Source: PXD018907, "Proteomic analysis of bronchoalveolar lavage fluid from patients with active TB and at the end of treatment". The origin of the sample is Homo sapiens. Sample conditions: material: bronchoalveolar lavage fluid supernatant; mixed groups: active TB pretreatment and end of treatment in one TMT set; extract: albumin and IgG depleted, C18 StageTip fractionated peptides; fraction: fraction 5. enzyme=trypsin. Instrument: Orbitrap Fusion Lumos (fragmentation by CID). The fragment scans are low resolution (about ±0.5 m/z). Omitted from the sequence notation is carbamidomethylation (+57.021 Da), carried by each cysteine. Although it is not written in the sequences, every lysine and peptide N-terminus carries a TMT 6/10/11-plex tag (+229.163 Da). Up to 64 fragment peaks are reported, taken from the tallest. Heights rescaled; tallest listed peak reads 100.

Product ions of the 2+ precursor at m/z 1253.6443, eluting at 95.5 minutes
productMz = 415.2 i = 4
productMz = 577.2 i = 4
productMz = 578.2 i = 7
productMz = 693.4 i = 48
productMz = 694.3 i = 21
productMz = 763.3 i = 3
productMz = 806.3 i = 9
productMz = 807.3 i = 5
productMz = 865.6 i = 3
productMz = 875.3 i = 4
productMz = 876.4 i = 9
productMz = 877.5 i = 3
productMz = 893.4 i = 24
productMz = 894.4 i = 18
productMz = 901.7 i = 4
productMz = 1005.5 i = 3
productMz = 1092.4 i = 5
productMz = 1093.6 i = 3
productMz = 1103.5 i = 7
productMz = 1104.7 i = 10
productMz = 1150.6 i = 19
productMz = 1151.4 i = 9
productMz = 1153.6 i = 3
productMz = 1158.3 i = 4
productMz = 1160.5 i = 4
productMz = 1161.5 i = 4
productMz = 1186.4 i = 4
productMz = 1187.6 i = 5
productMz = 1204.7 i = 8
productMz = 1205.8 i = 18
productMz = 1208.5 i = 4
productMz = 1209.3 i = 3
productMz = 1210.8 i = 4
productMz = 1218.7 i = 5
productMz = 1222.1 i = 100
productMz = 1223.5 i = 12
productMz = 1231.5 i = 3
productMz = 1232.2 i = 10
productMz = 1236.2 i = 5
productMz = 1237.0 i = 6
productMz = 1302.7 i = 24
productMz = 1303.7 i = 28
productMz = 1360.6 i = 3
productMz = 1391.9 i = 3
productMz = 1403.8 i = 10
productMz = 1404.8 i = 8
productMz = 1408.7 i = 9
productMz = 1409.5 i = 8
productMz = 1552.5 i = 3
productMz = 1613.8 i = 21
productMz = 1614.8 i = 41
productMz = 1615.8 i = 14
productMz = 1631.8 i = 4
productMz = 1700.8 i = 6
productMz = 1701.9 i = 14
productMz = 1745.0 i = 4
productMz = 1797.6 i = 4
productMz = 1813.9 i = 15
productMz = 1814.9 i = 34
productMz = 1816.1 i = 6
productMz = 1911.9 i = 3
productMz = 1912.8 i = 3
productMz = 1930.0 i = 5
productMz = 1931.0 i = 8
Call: QGYDLSPLTPLSELSVQCNR
Chance of being right: 99%
Mods: only the fixed ones
Elemental formula: C105[13C]4H177N28[15N]O36S
Mass error: +0.2 ppm
From protein: Coagulation factor XIII B chain (F13B, P05160)
Taxon: Homo sapiens
Precursor neutral mass: 2505.274 Da
Order taken from the database: Q1-G2, P7-L8, P10-L11, E13-L14, S15-V16, Q17-R20
What each peak is: 577.2 is y4; 763.3 is y6 +SV; 1005.5 is y8 +EL; 1092.4 is y9 +S; 1302.7 is y11 +PL; 1403.8 is y12 +T; 1613.8 is y14 +PL; 1700.8 is y15 +S; 1813.9 is y16 +L; 415.2 is b2 +QG; 578.2 is b3 +Y; 693.4 is b4 +D; 806.3 is b5 +L; 893.4 is b6 +S; 1103.5 is b8 +PL; 1204.7 is b9 +T; 1930.0 is b16; 875.3 is b6-H2O; 865.6 is a6; 876.4 is y7 or b6-NH3; 694.3 is b4 13C; 807.3 is b5 13C; 894.4 is b6 13C; 1093.6 is y9 13C; 1404.8 is y12 13C